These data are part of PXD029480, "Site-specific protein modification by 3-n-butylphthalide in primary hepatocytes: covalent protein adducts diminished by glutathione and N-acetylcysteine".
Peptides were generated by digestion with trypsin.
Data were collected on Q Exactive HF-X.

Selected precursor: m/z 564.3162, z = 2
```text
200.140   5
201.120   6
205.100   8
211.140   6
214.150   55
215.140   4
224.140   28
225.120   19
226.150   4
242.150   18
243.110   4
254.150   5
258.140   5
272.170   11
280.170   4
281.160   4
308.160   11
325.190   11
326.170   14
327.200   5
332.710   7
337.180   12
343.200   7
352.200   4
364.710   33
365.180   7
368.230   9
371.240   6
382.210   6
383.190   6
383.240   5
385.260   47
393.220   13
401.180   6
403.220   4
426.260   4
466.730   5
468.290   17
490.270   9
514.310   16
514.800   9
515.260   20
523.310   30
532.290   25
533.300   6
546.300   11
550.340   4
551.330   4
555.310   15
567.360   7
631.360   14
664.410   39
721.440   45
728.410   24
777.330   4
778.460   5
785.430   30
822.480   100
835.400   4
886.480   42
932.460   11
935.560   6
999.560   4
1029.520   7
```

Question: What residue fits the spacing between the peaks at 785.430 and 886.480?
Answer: It works out to 101.050, which fits threonine (T) (residue mass 101.048).

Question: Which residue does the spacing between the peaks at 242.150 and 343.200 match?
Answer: The spacing comes out at 101.050. That corresponds to threonine (T), residue mass 101.048.

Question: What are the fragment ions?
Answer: 385.26 y3; 532.29 y4; 631.36 y5; 728.41 y6; 364.71 y6 2+; 785.43 y7; 393.22 y7 2+; 886.48 y8; 999.56 y9; 242.15 b2; 343.20 b3; 368.23 y3-NH3; 468.29 y4-CH4SO; 515.26 y4-NH3; 567.36 y5-CH4SO; 664.41 y6-CH4SO; 332.71 y6-CH4SO 2+; 822.48 y8-CH4SO; 935.56 y9-CH4SO; 224.14 b2-H2O; 225.12 b2-NH3; 325.19 b3-H2O; 326.17 b3-NH3; 382.21 b4-H2O; 383.19 b4-NH3; 555.31 prec-H2O 2+; 215.14 int LT; 254.15 int GPV

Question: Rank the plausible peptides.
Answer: QLTGPVM[Oxidation]PIR, probability 99%